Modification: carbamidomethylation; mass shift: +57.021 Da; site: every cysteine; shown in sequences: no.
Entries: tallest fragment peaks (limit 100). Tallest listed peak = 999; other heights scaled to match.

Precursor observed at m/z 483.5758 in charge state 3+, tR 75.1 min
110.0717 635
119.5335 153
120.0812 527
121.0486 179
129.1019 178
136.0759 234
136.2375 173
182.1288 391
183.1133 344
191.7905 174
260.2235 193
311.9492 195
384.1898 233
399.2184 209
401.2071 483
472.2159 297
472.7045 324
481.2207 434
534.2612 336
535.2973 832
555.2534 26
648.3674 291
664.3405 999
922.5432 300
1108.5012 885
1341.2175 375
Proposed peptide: QVLFCHEAAFAR
Confidence in the match: 90%
Mods: only the fixed ones | Calculated mass: 1447.7031 Da | Precursor mass error: +1.7 ppm | Matched intensity: 60% | Bonds covered: 5 of 11 | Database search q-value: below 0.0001 | Precursor neutral mass: 1447.706 Da | Order not fixed by the main ion series: Q1-L3, A8-R12
Ions assigned: 110.0717: imm H; 120.0812: imm F; 384.1898: b6-18^2; 401.2071: y7^2; 472.2159: y8-18^2; 472.7045: y8-17^2; 481.2207: y8^2; 535.2973: y5; 664.3405: y6; 1108.5012: y9

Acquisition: Taxon: Salmonella enterica subsp. enterica serovar Typhimurium str. 14028S. Protein cleavage by trypsin. For these measurements the instrument was Q Exactive.